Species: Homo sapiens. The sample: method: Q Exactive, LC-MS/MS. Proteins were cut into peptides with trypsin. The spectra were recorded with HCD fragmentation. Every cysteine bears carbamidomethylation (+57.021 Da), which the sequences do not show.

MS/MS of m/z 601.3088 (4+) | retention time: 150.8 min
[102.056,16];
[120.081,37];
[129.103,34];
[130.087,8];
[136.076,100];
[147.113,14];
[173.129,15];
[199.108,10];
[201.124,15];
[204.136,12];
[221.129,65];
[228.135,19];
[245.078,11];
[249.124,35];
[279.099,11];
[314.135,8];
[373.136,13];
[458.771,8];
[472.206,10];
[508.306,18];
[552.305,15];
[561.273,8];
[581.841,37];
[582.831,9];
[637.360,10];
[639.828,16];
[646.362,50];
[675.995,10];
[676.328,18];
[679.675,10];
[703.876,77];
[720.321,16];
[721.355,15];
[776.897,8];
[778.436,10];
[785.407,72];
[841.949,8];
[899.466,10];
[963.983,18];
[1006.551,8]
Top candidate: TFVQEDIYDEFVERSVARAK
Assignment confidence: 0.99
Calculated monoisotopic mass: 2401.1914 Da
Mass error: +6.1 ppm
Explained intensity: 81%
Taxon: Homo sapiens
Ions assigned:
102.056 Imm-E
120.081 Imm-F
129.103 y1-H2O+
130.087 y1-NH3+
136.076 Imm-Y
147.113 y1+
201.124 y2-NH3+
221.129 a2+
228.135 internal VQ
245.078 internal ED
249.124 b2+
279.099 internal YD
373.136 internal QED
458.771 y8++
472.206 internal VQED
508.306 y9++
581.841 y10++
637.360 y11-H2O++
646.362 y11++
703.876 y12++
720.321 b6+
776.897 y13-NH3++
785.407 y13++
841.949 y14++
899.466 y15++
963.983 y16++